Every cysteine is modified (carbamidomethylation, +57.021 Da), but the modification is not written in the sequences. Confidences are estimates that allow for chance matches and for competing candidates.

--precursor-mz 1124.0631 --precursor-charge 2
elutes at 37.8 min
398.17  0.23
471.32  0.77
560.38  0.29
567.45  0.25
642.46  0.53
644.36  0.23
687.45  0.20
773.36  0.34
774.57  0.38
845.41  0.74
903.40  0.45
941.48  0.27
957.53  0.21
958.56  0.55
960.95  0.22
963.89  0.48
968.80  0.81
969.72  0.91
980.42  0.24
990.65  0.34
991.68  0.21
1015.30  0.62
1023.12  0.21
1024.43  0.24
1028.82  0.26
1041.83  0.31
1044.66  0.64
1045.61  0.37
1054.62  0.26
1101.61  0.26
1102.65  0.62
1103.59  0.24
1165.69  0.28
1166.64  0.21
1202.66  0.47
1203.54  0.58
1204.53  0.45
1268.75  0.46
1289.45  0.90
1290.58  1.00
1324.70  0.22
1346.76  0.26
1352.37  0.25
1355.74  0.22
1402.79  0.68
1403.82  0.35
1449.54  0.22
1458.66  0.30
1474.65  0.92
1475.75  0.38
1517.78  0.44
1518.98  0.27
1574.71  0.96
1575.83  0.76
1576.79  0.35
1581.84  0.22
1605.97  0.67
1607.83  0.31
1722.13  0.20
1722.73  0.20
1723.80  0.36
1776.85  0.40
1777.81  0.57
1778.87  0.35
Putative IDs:
#1 YFSKFGDLSSASAIMGNPQVK [0.99]
PTMs: none
Elemental formula: C101H155N25O31S
Theoretical neutral mass: 2246.1042 Da
Bond coverage: 12 of 20
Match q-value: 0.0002
Source protein: Hemoglobin subunit beta-2 (P11517)
Residues: 42-62
Protein's organism: Rattus norvegicus
Precursor neutral mass: 2246.112 Da
Order taken from the database: Y1-S3, S10-A11, A13-I14, G16-N17, P18-K21
Marked peaks: b3 398.17 | y4 471.32 | y5-H2O 567.45 | y6 642.46 | y7 773.36 | b7 845.41 | b8-NH3 941.48 | y9 957.53 | b8 958.56 | y10 1044.66 | y12 1202.66 | b11 1203.54 | b11 iso1 1204.53 | y13 1289.45 | b12 1290.58 | y14 1402.79 | y14 iso1 1403.82 | b14 1474.65 | b14 iso1 1475.75 | y15 1517.78 | y16 1574.71 | y16 iso1 1575.83 | b15 1605.97 | y17 1722.13 | b17 1776.85

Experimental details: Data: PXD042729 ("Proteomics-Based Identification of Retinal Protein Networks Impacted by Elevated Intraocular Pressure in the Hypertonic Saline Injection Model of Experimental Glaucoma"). Sample species: Rattus norvegicus. The sample: strain: Brown Norway; material: retina. Protease for the digest: trypsin. Instrument = LTQ Orbitrap Velos. Fragment m/z values are accurate only to about 0.5.